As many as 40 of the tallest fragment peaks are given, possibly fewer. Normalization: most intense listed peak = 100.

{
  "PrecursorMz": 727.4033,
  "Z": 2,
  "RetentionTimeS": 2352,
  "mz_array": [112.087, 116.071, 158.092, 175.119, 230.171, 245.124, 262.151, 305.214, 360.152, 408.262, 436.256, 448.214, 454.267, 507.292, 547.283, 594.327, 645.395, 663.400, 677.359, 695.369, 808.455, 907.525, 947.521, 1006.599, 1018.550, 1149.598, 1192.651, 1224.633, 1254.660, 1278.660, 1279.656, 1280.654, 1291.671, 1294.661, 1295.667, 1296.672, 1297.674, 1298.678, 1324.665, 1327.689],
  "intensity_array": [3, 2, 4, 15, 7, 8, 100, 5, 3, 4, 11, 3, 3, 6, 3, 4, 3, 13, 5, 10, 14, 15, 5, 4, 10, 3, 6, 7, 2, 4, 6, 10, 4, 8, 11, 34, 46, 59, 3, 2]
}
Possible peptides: {"[+304.2071]-MASTLVVADSR": 0.99}
Monoisotopic mass: 1452.7931 Da
Mass error: -0.7 ppm
Share of listed intensity explained: 51%
Backbone bonds with an ion: 9 of 10
From protein: Vascular endothelial growth factor receptor 1 (FLT1, P17948)
Residues whose order the peaks leave open: A8-D9
Fragment ions:
175.119  y1
262.151  y2
448.214  y4
547.283  y5
947.521  y9
1018.550  y10
436.256  b1
507.292  b2
594.327  b3
695.369  b4
808.455  b5
907.525  b6
1006.599  b7
1192.651  b9
158.092  y1-NH3
245.124  y2-NH3
360.152  y3-NH3
677.359  b4-H2O
408.262  a1
112.087  Imm-R-NH3
305.214  intact tag

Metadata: Taxonomy: Homo sapiens. Digestion protease: trypsin. Fragmentation | HCD.